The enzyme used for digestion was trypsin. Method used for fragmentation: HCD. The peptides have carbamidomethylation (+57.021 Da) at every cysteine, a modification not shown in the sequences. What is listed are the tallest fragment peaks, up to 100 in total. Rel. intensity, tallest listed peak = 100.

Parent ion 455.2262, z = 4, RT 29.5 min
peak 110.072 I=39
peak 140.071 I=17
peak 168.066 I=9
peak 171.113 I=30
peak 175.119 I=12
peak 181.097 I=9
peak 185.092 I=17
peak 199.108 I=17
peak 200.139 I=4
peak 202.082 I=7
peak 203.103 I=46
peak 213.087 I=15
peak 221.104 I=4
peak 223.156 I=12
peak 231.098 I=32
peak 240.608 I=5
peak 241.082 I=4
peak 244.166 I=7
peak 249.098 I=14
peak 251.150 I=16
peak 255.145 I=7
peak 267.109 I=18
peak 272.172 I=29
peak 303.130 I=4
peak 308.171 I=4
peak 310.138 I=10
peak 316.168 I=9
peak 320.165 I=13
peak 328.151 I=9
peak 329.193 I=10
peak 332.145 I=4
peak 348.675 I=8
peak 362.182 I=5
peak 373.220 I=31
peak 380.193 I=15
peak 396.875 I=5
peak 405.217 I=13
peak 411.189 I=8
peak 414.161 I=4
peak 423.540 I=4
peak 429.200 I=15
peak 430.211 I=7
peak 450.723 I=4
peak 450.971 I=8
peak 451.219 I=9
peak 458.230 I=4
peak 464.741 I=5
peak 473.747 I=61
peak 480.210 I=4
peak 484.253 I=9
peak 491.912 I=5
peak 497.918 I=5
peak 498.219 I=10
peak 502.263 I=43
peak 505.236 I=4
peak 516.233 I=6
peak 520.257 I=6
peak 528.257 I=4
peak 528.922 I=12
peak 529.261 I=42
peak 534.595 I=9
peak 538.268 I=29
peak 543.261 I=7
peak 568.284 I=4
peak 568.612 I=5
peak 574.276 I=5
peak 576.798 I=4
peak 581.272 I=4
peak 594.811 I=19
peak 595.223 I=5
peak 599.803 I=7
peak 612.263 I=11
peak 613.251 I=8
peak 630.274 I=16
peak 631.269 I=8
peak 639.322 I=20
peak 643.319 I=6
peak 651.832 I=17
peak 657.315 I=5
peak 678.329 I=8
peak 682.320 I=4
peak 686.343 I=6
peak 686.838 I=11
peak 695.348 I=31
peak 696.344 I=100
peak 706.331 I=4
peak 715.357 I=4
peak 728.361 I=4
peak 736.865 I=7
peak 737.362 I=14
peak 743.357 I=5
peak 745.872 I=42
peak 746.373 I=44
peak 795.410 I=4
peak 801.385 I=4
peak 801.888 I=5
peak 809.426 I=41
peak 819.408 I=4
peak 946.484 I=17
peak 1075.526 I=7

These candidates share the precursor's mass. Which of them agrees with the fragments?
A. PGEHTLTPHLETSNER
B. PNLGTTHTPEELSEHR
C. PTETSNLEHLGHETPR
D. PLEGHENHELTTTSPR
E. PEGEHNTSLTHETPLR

C.

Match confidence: confident, 99%
Peak annotations: immonium H 110.072, a2 171.113, y1 175.119, b2-H2O 181.097, b2 199.108, int(SN) 202.082, int(TE-CO) 203.103, int(TE-H2O) 213.087, int(HL-CO) 223.156, int(TE) 231.098, int(EH-H2O) 249.098, int(HL) 251.150, y2-NH3 255.145, int(EH) 267.109, y2 272.172, int(TSN) 303.130, int(HLG) 308.171, b3-H2O 310.138, y8+++ 316.168, y5++ 320.165, b3 328.151, int(TET) 332.145, y6++ 348.675, int(LEH-H2O) 362.182, y3 373.220, int(LEH) 380.193, y10+++ 396.875, y7++ 405.217, b4-H2O 411.189, b4 429.200, parent-H2O++++ 450.723, parent-NH3++++ 450.971, parent-NH3++++ isotope 451.219, y8-H2O++ 464.741, y8++ 473.747, y4-H2O 484.253, b5-H2O 498.219, y4 502.263, b9++ 505.236, b5 516.233, y9-H2O++ 529.261, y9++ 538.268, y15+++ 574.276, y10++ 594.811, b6-H2O 612.263, b6-NH3 613.251, b6 630.274, y5 639.322, y11-NH3++ 643.319, y11++ 651.832, y6-H2O 678.329, y12-H2O++ 686.343, y12-NH3++ 686.838, y12++ 695.348, y6 696.344, y13-H2O++ 736.865, y13-NH3++ 737.362, b7 743.357, y13++ 745.872, y13++ isotope 746.373, y14-H2O++ 801.385, y14-H2O++ isotope 801.888, y7 809.426, y8 946.484, y9 1075.526